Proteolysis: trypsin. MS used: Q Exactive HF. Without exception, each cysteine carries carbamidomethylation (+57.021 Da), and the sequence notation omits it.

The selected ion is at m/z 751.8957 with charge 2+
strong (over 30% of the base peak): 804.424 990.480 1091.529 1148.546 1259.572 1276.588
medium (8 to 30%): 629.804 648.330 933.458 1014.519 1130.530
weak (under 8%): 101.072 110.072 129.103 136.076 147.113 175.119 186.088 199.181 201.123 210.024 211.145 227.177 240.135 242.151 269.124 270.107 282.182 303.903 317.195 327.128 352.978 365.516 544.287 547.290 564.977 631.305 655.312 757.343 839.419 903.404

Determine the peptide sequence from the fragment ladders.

The precursor appears at m/z 751.8957 with charge 2+; its neutral mass is 1501.777 Da.

y series | from C-terminus | start H2O + H+ (19.018):
y1 175.119: +156.101 = R
y3 317.195: +142.076 = possibly A + A
y5 547.290: +230.095 = possibly E + T, or M + V
y6 648.330: +101.040 = T
y? 804.424: +156.094 = possibly R, or G + V
y? 933.458: +129.034 = E
y? 990.480: +57.022 = G
y? 1091.529: +101.049 = T
y? 1148.546: +57.017 = G
y? 1276.588: +128.042 = Q
Final y -> MH+: 226.20 = residues left unassigned

Reading, N- to C-terminus: [226.20]QGTGE[156.094]T[230.095][142.076]R (unresolved stretches are given as masses).

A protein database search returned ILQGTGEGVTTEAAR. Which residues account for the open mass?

IL accounts for the 226.20 gap (calc. 226.168).
GV accounts for the 156.094 gap (calc. 156.090).
TE accounts for the 230.095 gap (calc. 230.090).
AA accounts for the 142.076 gap (calc. 142.074).
Its calculated mass is 1501.774 Da, and the precursor gives 1501.777.

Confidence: 0.99
Interpreted peaks: y(1) +R 175.119, y(3) +AA 317.195, y(5) +TE 547.290, y(6) +T 648.330, y(8) +GV 804.424, y(9) +E 933.458, y(10) +G 990.480, y(11) +T 1091.529, y(12) +G 1148.546, y(13) +Q 1276.588, b(2) +IL 227.177, y(6)-NH3 631.305, y(12)-H2O 1130.530, y(13)-NH3 1259.572, y(13)-H2O^2 629.804, a(2) 199.181, internal QG 186.088, internal VT 201.123, internal LQ 242.151, imm Q 101.072